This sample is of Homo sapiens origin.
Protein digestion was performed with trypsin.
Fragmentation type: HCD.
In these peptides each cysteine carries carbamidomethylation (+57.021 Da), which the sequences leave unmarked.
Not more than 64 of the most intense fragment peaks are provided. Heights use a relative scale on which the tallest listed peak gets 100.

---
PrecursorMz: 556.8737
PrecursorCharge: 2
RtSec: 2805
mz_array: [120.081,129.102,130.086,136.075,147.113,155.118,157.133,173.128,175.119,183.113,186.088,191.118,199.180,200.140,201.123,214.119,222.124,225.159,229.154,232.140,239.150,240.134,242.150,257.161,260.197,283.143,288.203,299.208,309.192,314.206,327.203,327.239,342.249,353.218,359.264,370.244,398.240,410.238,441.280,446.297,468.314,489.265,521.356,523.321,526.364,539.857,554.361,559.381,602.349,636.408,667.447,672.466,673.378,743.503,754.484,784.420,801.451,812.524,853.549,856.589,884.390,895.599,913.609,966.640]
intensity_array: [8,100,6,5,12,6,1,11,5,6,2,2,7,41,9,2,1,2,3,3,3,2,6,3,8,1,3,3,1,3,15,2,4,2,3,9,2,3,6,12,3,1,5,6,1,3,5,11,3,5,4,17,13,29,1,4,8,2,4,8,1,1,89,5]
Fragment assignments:
  147.11 y1
  260.20 y2
  359.26 y3
  446.30 y4
  559.38 y5
  672.47 y6
  743.50 y7
  856.59 y8
  913.61 y9
  521.36 y10(2+)
  200.14 b2
  257.16 b3
  370.24 b4
  441.28 b5
  554.36 b6
  667.45 b7
  754.48 b8
  853.55 b9
  966.64 b10
  129.10 y1-H2O
  130.09 y1-NH3
  895.60 y9-H2O
  183.11 b2-NH3
  239.15 b3-H2O
  240.13 b3-NH3
  353.22 b4-NH3
  342.25 a4
  173.13 int LS-CO
  201.12 int LS
  242.15 int GLA
  299.21 int KGL
  314.21 int ILS
Matches:
* AKGLAILSVIK: 99%
Elemental formula: C52H97N13O13 | Calculated mass: 1111.7329 Da | Precursor error: -0.0 ppm | Intensity explained: 78% | Backbone bonds with an ion: 10 of 10 | Source protein: SH3 domain-containing YSC84-like protein 1 (SH3YL1, Q96HL8) | Organism: Homo sapiens | Neutral mass: 1111.733 Da | Order not shown by the fragments: none